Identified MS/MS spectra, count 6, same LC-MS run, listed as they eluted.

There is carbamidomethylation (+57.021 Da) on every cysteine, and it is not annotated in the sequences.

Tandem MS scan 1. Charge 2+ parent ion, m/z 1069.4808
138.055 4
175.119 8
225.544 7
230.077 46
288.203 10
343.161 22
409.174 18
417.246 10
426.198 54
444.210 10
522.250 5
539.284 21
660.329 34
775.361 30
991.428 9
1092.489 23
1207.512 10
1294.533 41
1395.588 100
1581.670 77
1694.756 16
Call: DNLTLWTSDTTDDAGDEIR 99%
PTMs: none | Species: Solanum lycopersicum
Labelled peaks:
1395.588	y13
1581.670	y14
426.198	b4-18
230.077	b2
1294.533	y12
660.329	y6
775.361	y7
1092.489	y10
343.161	b3
539.284	b5-18
1694.756	y15
417.246	y3
1207.512	y11
288.203	y2
444.210	b4
991.428	y9
175.119	y1

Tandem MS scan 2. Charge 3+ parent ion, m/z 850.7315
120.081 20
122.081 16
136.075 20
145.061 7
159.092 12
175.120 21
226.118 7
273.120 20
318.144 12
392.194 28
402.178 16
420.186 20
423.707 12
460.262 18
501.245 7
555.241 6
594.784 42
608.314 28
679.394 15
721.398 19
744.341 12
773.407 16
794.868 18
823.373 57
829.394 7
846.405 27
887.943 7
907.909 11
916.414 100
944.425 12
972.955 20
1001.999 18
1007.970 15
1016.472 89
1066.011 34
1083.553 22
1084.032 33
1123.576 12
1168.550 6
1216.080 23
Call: SGAGFVSIWGTSPDNIDAAEDRER 99%
PTMs: none | Species: Solanum lycopersicum
Labelled peaks:
916.414	y16^2
1016.472	y18^2
823.373	y15^2
594.784	y10^2
1066.011	y19^2
392.194	a5
846.405	y7
175.120	y1
120.081	Imm-F
420.186	b5
273.120	b4
972.955	y17^2
460.262	y3
794.868	y14^2
402.178	b5-18
1007.970	y18-17^2
744.341	y13^2
423.707	y7^2
159.092	Imm-W
907.909	y16-17^2
145.061	b2
501.245	b6-18
555.241	PDNID internal

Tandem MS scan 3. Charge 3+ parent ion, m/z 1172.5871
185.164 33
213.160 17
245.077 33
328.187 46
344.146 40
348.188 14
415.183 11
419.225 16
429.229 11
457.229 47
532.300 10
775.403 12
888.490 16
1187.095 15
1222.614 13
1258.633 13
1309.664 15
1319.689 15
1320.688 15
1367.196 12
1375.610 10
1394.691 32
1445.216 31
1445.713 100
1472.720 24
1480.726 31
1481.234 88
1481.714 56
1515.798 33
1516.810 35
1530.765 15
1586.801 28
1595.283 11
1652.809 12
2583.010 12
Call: VLDEVATGDTAAGESDRLEAPVGSTSVINEIASNK 90%
PTMs: none | Species: Solanum lycopersicum
Labelled peaks:
1445.713	y29^2+i
1481.234	y30^2+i
457.229	b4
328.187	b3
344.146	DEV internal
1516.810	y15+i
245.077	DE internal
1515.798	y15
185.164	a2
1394.691	y28^2
1480.726	y30^2
1445.216	y29^2
213.160	b2
888.490	y8
419.225	y4
1320.688	y13+i
1187.095	y23^2
1319.689	y13
348.188	y3
1222.614	y24^2
775.403	y7
415.183	DEVA internal
532.300	y5

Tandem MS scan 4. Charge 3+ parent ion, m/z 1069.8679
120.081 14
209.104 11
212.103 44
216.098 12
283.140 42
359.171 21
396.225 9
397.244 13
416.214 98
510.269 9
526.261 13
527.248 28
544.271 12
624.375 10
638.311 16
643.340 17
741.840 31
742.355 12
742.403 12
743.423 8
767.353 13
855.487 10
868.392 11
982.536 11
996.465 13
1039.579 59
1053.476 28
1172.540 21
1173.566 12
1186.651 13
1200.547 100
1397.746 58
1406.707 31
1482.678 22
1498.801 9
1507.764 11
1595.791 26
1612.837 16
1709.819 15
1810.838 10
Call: HAGVCLETQGFPNAINTPNFPSIVVQPGDK 99%
PTMs: only the fixed ones | Species: Solanum lycopersicum
Labelled peaks:
1200.547	b11
416.214	y4
1039.579	y10
1397.746	y13
212.103	PN internal
283.140	PNA internal
741.840	b14^2
527.248	b10^2
1053.476	b10
1595.791	b15
1482.678	b14
359.171	FPN internal
643.340	y6
1612.837	y15
638.311	b6
1709.819	b16
120.081	Imm-F
767.353	b7
526.261	y5-18
1186.651	y11
996.465	b9
397.244	PSIV internal
216.098	NT internal
742.403	y7
544.271	y5
209.104	b2
868.392	b8
855.487	y8
1810.838	b17
624.375	PSIVVQ internal
1498.801	y14
510.269	PNAIN internal
396.225	PNAI internal

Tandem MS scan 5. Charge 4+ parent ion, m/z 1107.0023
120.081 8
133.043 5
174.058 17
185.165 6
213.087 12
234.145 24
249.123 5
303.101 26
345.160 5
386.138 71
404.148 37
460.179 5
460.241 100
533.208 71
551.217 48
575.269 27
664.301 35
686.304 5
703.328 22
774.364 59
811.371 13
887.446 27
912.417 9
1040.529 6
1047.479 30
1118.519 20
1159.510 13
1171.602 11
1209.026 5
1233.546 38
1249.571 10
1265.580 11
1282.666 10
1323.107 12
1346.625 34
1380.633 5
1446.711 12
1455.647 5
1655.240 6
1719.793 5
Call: (ac)-METFLFTSESVNEGHPDKLCDQVSDAVLDACLAQDPESK 90%
PTMs: acetylation on the N-terminus
Labelled peaks:
460.241	y4
386.138	b3-18
533.208	b4-18
774.364	y7
551.217	b4
1233.546	y11
404.148	b3
664.301	b5
1346.625	y12
1047.479	y9
887.446	y8
575.269	y5
303.101	b2
234.145	y2
703.328	y6
1118.519	y10
174.058	b1
811.371	b6
213.087	PD internal
912.417	b7
120.081	Imm-F
249.123	TF internal
133.043	Imm-C(cam)
686.304	y6-17
345.160	ACL internal

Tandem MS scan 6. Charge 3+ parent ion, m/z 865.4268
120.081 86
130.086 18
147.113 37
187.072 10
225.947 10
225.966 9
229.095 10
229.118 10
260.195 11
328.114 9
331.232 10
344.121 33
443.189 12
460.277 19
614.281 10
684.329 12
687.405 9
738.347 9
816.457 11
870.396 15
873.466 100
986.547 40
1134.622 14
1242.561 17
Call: NNDVQLADFVESEFLGEQVEAIK 99%
PTMs: none | Species: Solanum lycopersicum
Labelled peaks:
873.466	y8
120.081	Imm-F
986.547	y9
147.113	y1
344.121	b3
460.277	y4
130.086	y1-17
870.396	b8
443.189	b4
684.329	b6
260.195	y2
816.457	y7
331.232	y3
229.118	VE internal
187.072	AD internal
229.095	b2
687.405	y6
738.347	b7-17

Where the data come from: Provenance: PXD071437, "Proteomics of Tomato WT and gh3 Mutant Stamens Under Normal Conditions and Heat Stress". The sample was taken from Solanum lycopersicum. Stamens ground, lysed in SDT buffer, FASP tryptic digestion, nano-UPLC coupled to Q Exactive Plus orbitrap mass spectrometer. Sample details: strain: Micro-Tom; material: stamens from 10 mm floral buds. The digest was prepared with trypsin.